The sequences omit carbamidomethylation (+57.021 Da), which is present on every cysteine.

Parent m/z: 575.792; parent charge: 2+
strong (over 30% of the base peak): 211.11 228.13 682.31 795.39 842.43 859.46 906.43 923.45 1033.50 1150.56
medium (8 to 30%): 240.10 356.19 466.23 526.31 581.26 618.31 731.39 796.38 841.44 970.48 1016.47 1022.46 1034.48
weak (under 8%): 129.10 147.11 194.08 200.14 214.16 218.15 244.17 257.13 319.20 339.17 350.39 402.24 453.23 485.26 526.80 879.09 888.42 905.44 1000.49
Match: VQQLTDM[+15.9949]TAK (0.99)
Formula: C47H83N13O18S
Bonds covered: 8 of 9
Protein: Tumor suppressor candidate 3 (LOC113506805, A0A7E5WY92)
Protein positions: 31-40
Precursor neutral mass: 1149.569 Da
What each peak is:
147.11	y1
218.15	y2
319.20	y3
466.23	y4
581.26	y5
682.31	y6
795.39	y7
923.45	y8
228.13	b2
356.19	b3
129.10	y1-H2O
402.24	y4-CH4SO
618.31	y6-CH4SO
731.39	y7-CH4SO
859.46	y8-CH4SO
905.44	y8-H2O
906.43	y8-NH3
453.23	y8-H2O++
1033.50	y9-H2O
1034.48	y9-NH3
211.11	b2-NH3
339.17	b3-NH3
200.14	a2
257.13	int. QQ

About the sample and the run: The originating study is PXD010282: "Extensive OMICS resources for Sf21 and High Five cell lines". The study's record names Spodoptera frugiperda and Trichoplusia ni. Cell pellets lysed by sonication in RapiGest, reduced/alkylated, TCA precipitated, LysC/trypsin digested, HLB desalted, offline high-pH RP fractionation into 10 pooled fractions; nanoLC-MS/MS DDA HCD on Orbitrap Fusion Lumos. Sample details: strain: High Five; material: cells; extract: tryptic peptides, high pH reversed-phase prefractionated; method: MaxQuant Andromeda peak list, HCD FTMS. Digestion protease: trypsin. Multiply charged fragments may be listed at their singly charged m/z, since the data were charge-deconvoluted.